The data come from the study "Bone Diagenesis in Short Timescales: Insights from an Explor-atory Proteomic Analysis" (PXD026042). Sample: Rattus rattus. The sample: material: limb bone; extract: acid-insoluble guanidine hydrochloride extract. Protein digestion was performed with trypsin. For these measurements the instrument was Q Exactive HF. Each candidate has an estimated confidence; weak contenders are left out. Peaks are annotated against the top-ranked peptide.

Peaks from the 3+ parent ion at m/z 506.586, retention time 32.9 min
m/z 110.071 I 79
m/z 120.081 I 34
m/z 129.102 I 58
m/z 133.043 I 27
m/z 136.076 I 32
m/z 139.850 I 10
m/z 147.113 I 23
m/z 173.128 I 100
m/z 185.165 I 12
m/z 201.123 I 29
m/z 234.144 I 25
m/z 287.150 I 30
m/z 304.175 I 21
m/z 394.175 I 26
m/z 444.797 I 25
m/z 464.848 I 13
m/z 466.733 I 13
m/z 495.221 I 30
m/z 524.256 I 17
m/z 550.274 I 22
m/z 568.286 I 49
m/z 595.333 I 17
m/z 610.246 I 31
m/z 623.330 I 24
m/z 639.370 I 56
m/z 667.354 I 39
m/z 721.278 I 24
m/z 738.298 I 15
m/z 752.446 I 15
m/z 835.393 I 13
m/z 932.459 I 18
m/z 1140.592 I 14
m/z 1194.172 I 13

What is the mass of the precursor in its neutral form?
With 1.00728 as the proton mass, (m/z − 1.00728) × 3 = 1516.736 Da.

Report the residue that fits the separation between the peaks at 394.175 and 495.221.
Difference 101.046, in line with threonine (T) (residue mass 101.048).

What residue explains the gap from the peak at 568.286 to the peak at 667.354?
Gap: 99.068 | Match: valine (V) | Residue mass: 99.068

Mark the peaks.
- F immonium, 120.08
- y1-H2O, 129.10
- C(cam) immonium, 133.04
- Y immonium, 136.08
- y1, 147.11
- internal TV-CO, 173.13
- internal TV, 201.12
- y2, 234.14
- b2-NH3, 287.15
- b2, 304.18
- y3, 394.18
- y4, 495.22
- b4-H2O, 550.27
- b4, 568.29
- y5, 610.25
- b5, 667.35
- y6-NH3, 721.28

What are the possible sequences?
FRYTVLQDTC(+57.02)SK [99%]

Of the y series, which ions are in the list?
y1, y2, y3, y4 and y5.

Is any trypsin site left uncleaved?
No cut occurred after R2, so the count is 1.